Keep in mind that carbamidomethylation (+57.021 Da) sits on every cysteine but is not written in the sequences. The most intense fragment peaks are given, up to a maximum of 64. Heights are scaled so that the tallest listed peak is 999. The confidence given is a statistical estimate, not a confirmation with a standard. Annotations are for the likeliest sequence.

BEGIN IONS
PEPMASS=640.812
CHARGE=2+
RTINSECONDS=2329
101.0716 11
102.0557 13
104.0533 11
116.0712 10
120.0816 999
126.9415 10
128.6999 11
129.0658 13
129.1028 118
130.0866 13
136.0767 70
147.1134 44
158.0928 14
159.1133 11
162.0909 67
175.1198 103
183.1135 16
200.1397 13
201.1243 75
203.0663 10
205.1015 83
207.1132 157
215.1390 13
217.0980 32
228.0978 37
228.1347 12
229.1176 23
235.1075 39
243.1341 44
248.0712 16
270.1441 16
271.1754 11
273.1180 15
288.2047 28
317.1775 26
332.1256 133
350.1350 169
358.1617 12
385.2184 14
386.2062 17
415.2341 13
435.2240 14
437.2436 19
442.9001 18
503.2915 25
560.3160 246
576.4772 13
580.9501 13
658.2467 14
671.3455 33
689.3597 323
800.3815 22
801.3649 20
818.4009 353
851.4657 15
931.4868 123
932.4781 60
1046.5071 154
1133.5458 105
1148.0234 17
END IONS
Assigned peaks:
175.12	y1
288.20	y2
503.29	y4
560.32	y5
689.36	y6
818.40	y7
931.49	y8
1046.51	y9
1133.55	y10
235.11	b2
350.14	b3
158.09	y1-NH3
271.18	y2-NH3
385.22	y3-NH3
671.35	y6-H2O
217.10	b2-H2O
332.13	b3-H2O
207.11	a2
200.14	int NI-CO
201.12	int DL-CO
203.07	int SD
215.14	int LE-CO
228.13	int NI
229.12	int DL
243.13	int LE
273.12	int GTN
358.16	int DLE
386.21	int GTNI
102.06	E immonium
120.08	F immonium
Hits:
* FSDLEEGTNIR, probability 0.99
Modifications: none; Monoisotopic mass: 1279.6044 Da; Explained intensity: 80%; Backbone bonds with an ion: 9 of 10; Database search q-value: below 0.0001; Measured neutral mass: 1279.609 Da; Residues whose order the peaks leave open: T8-N9

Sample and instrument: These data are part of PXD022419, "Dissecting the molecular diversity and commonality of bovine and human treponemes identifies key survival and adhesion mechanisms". Experimental condition: material: cell pellet. Protease for the digest: trypsin. The data come from Q Exactive.